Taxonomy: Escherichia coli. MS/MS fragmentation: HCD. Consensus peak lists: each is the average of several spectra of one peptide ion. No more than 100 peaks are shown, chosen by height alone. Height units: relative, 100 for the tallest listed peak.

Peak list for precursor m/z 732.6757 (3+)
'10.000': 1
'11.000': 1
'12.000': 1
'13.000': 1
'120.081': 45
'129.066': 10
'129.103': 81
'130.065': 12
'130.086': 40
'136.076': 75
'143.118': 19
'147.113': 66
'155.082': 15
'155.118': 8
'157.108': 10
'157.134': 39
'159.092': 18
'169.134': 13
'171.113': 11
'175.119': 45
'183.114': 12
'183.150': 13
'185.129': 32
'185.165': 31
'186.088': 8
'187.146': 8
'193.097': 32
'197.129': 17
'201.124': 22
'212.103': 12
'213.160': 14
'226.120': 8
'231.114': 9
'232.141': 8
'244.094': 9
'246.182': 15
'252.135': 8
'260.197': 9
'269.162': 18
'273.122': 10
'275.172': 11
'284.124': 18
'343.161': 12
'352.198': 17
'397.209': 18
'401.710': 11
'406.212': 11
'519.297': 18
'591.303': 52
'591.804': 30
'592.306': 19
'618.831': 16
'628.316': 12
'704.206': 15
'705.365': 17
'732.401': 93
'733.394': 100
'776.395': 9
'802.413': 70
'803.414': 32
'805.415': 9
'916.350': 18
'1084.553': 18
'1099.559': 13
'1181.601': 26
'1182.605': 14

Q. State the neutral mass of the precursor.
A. In daltons, 2195.005, from (m/z − 1.00728) × 3.

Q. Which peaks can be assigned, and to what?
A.
y1-H2O+: 129.103
y7+: 802.413
y1+: 147.113
y11++: 591.303
y1-NH3+: 130.086
y7+ isotope: 803.414
a2+: 185.165
y11++ isotope: 591.804
y11+: 1181.601
y11++ 2nd isotope: 592.306
y10+: 1084.553
int(PGE): 284.124
y4+: 519.297
b8+: 916.350
int(PGEL): 397.209
y6+: 705.365
y2+: 246.182
y11+ isotope: 1182.605
b2+: 213.160
int(NEV): 343.161
y7++: 401.710
y3+: 406.212
int(PPG): 252.135

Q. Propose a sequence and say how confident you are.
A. LVDDDDNEVPPGQPGELC(+57.02)VK 99%

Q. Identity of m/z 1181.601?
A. m/z: 1181.601 | Ion: y11+ | Description: the last 11 residues (PPGQPGELCVK), charge 1+